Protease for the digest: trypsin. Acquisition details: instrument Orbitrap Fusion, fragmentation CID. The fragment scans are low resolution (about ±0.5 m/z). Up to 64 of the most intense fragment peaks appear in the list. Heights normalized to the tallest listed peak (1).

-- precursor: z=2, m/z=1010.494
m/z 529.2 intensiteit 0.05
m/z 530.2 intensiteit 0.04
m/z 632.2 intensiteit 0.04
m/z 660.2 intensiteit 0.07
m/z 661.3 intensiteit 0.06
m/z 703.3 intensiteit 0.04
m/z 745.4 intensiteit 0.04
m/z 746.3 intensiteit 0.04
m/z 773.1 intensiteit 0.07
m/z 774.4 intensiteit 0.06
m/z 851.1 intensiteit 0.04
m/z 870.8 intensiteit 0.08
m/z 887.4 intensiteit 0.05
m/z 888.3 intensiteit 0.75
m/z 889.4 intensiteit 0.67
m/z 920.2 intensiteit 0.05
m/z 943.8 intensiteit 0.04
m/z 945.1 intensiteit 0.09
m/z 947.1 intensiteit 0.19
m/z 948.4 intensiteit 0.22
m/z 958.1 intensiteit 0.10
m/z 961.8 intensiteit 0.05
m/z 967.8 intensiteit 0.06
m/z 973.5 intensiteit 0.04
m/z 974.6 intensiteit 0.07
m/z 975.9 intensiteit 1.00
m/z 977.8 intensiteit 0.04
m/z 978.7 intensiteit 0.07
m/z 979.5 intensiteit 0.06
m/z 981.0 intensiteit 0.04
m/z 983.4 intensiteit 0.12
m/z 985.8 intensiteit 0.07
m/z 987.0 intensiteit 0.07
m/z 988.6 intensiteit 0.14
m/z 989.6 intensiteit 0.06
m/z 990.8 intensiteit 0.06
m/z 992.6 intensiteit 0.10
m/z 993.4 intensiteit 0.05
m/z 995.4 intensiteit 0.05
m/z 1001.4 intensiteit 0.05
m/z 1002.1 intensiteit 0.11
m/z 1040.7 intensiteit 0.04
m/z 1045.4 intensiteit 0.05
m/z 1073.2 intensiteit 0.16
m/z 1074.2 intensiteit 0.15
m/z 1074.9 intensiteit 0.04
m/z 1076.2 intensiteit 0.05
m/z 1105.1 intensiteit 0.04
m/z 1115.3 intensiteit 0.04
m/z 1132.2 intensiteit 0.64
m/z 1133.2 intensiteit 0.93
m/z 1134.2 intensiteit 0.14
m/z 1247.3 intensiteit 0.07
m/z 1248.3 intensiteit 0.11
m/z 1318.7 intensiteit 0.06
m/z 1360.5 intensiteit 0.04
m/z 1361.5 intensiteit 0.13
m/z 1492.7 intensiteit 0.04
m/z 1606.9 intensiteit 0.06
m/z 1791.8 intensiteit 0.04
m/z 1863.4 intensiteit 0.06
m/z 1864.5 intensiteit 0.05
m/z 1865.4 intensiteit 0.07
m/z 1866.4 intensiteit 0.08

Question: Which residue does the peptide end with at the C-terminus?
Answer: R, that is, arginine.

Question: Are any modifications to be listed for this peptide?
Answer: Yes. Modification entry: a TMT 6/10/11-plex tag on the N-terminus.

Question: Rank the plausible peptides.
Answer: [TMT6plex]-GQNMLDGGAPFYTTYR - firm

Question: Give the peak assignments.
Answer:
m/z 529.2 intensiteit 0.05 ?
m/z 530.2 intensiteit 0.04 ?
m/z 632.2 intensiteit 0.04 ?
m/z 660.2 intensiteit 0.07 b4
m/z 661.3 intensiteit 0.06 ?
m/z 703.3 intensiteit 0.04 ?
m/z 745.4 intensiteit 0.04 ?
m/z 746.3 intensiteit 0.04 ?
m/z 773.1 intensiteit 0.07 b5
m/z 774.4 intensiteit 0.06 ?
m/z 851.1 intensiteit 0.04 ?
m/z 870.8 intensiteit 0.08 ?
m/z 887.4 intensiteit 0.05 ?
m/z 888.3 intensiteit 0.75 b6
m/z 889.4 intensiteit 0.67 ?
m/z 920.2 intensiteit 0.05 ?
m/z 943.8 intensiteit 0.04 ?
m/z 945.1 intensiteit 0.09 b7
m/z 947.1 intensiteit 0.19 y7
m/z 948.4 intensiteit 0.22 ?
m/z 958.1 intensiteit 0.10 ?
m/z 961.8 intensiteit 0.05 ?
m/z 967.8 intensiteit 0.06 ?
m/z 973.5 intensiteit 0.04 ?
m/z 974.6 intensiteit 0.07 ?
m/z 975.9 intensiteit 1.00 ?
m/z 977.8 intensiteit 0.04 ?
m/z 978.7 intensiteit 0.07 ?
m/z 979.5 intensiteit 0.06 ?
m/z 981.0 intensiteit 0.04 ?
m/z 983.4 intensiteit 0.12 ?
m/z 985.8 intensiteit 0.07 ?
m/z 987.0 intensiteit 0.07 ?
m/z 988.6 intensiteit 0.14 ?
m/z 989.6 intensiteit 0.06 ?
m/z 990.8 intensiteit 0.06 ?
m/z 992.6 intensiteit 0.10 ?
m/z 993.4 intensiteit 0.05 ?
m/z 995.4 intensiteit 0.05 ?
m/z 1001.4 intensiteit 0.05 ?
m/z 1002.1 intensiteit 0.11 b8
m/z 1040.7 intensiteit 0.04 ?
m/z 1045.4 intensiteit 0.05 ?
m/z 1073.2 intensiteit 0.16 b9
m/z 1074.2 intensiteit 0.15 ?
m/z 1074.9 intensiteit 0.04 ?
m/z 1076.2 intensiteit 0.05 ?
m/z 1105.1 intensiteit 0.04 ?
m/z 1115.3 intensiteit 0.04 y10-NH3
m/z 1132.2 intensiteit 0.64 y10
m/z 1133.2 intensiteit 0.93 ?
m/z 1134.2 intensiteit 0.14 ?
m/z 1247.3 intensiteit 0.07 y11
m/z 1248.3 intensiteit 0.11 ?
m/z 1318.7 intensiteit 0.06 ?
m/z 1360.5 intensiteit 0.04 y12
m/z 1361.5 intensiteit 0.13 ?
m/z 1492.7 intensiteit 0.04 ?
m/z 1606.9 intensiteit 0.06 ?
m/z 1791.8 intensiteit 0.04 ?
m/z 1863.4 intensiteit 0.06 ?
m/z 1864.5 intensiteit 0.05 ?
m/z 1865.4 intensiteit 0.07 ?
m/z 1866.4 intensiteit 0.08 ?

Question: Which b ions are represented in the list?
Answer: b4, b5, b6, b7, b8 and b9.